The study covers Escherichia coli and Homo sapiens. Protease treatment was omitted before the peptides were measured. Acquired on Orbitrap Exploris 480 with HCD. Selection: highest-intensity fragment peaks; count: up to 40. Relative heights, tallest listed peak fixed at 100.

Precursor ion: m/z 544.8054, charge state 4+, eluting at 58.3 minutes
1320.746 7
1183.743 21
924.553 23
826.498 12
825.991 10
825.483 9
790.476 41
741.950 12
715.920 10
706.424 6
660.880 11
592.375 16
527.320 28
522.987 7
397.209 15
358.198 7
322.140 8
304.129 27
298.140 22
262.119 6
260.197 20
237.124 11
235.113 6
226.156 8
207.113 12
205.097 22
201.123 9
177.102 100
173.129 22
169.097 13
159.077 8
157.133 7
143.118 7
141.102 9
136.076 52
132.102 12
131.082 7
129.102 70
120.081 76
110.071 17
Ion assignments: y1 +L at 132.102; y2 +K at 260.197; y11 at 1183.743; y11(2+) at 592.375; y13(2+) +EV at 706.424; y14(2+) +A at 741.950; y15(2+) +P at 790.476; y15(3+) at 527.320; y16(2+) +A at 825.991; b2 +GF at 205.097; b3 +G at 262.119; a2 at 177.102; internal GT-CO at 131.082; internal AP-CO at 141.102; internal GT at 159.077; internal AP at 169.097; internal PK at 226.156; internal PAE at 298.140; internal GTY-H2O at 304.129; internal GTY at 322.140; internal PAEV at 397.209; immonium F at 120.081; immonium Y at 136.076; y16(2+)+i at 826.498
Proposed peptide: GFGTYAPAEVPKSKALEAVKL (probable, 90%)
Elemental formula: C101H162N24O29; Monoisotopic mass: 2175.1940 Da; Error: -0.7 ppm; Explained intensity: 70%; Cleavages seen: 9 of 20; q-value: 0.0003; Protein's organism: Homo sapiens; Residues the ladder does not order: G1-F2, T4-Y5, E9-V10, P11-V19